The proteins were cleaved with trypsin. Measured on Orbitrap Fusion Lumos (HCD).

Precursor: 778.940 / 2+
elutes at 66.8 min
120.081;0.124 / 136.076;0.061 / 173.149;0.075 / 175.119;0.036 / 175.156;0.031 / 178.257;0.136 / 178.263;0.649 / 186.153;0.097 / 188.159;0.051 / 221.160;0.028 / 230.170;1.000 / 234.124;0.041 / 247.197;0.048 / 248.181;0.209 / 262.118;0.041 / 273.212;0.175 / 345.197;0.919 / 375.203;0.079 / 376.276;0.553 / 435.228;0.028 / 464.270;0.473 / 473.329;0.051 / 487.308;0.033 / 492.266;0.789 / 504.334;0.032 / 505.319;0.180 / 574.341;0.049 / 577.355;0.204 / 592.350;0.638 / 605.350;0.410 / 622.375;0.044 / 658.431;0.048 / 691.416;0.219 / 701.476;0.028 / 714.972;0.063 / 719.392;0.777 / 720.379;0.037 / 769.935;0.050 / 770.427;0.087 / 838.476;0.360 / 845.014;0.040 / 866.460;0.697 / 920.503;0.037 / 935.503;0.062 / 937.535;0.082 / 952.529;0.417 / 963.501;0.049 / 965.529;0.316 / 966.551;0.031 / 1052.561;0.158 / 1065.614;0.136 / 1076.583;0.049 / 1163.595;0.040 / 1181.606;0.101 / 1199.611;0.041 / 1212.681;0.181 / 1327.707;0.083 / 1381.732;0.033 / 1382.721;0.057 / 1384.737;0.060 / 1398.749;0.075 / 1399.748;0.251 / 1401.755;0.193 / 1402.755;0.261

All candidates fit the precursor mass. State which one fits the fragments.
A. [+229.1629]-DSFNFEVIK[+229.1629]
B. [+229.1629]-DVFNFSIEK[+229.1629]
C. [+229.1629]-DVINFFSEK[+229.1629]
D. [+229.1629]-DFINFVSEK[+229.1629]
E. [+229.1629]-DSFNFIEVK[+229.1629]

D
The b and y ions that match come to 4 for A, 7 for B, 8 for C, 15 for D and 4 for E.

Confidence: 99%
Peak identities: 120.08 immonium F; 230.17 tag ion; 234.12 int. NF-CO; 262.12 int. NF; 345.20 b_1; 375.20 int. FIN; 376.28 y_1; 464.27 a_2; 487.31 y_2-H2O; 492.27 b_2; 505.32 y_2; 574.34 y_3-H2O; 577.36 a_3; 592.35 y_3; 605.35 b_3; 691.42 y_4; 719.39 b_4; 769.94 parent-H2O²⁺; 770.43 parent-NH3²⁺; 866.46 b_5; 935.50 y_6-NH3; 937.54 a_6; 952.53 y_6; 965.53 b_6; 1052.56 b_7; 1065.61 y_7; 1163.60 b_8-H2O; 1181.61 b_8; 1212.68 y_8